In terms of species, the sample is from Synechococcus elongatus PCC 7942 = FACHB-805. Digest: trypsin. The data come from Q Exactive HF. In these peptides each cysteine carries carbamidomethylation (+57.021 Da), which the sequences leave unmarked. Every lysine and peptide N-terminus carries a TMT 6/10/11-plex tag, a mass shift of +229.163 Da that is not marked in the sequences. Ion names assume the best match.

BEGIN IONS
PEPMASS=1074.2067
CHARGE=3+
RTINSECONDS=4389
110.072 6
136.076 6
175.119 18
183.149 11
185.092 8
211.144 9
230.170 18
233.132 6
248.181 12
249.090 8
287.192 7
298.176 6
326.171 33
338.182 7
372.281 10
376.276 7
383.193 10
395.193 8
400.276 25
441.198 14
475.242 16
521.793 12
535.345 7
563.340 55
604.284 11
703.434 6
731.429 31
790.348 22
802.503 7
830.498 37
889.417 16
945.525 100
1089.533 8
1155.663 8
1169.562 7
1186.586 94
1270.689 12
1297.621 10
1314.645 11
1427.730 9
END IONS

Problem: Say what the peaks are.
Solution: y1 +R (175.12); y2 +Y (338.18); y3 +H (475.24); y4 +E (604.28); y6 +GE (790.35); y7 +V (889.42); y9 +SI (1089.53); y10 +P (1186.59); y11 +Q (1314.65); y12 +L (1427.73); b1 +G (287.19); b2 +I (400.28); b3 +Y (563.34); b5 +PA (731.43); b6 +V (830.50); b7 +D (945.53); b9 +PL (1155.66); b10 +D (1270.69); y10-NH3 (1169.56); y11-NH3 (1297.62); a2 (372.28); a3 (535.35); a5 (703.43); a6 (802.50); internal PL-CO (183.15); internal PS (185.09); internal PL (211.14); internal TM(ox) (249.09); internal PSI (298.18); internal DPL (326.17); internal PAVD (383.19); internal DPLD (441.20); imm H (110.07); imm Y (136.08); intact tag (230.17)

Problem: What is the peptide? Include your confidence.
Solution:
1) GIYPAVDPLDSTSTM(ox)LQPSIVGEEHYR (0.99)

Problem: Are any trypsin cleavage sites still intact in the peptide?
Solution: No missed sites.

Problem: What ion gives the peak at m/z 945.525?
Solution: m/z 945.525 is b7: the first 7 residues (GIYPAVD), charge 1+.

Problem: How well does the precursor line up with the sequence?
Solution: The m/z calculates to 1074.2060, so the error is +0.7 ppm.

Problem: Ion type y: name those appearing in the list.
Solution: y1, y2, y3, y4, y6, y7, y9, y10, y11 and y12.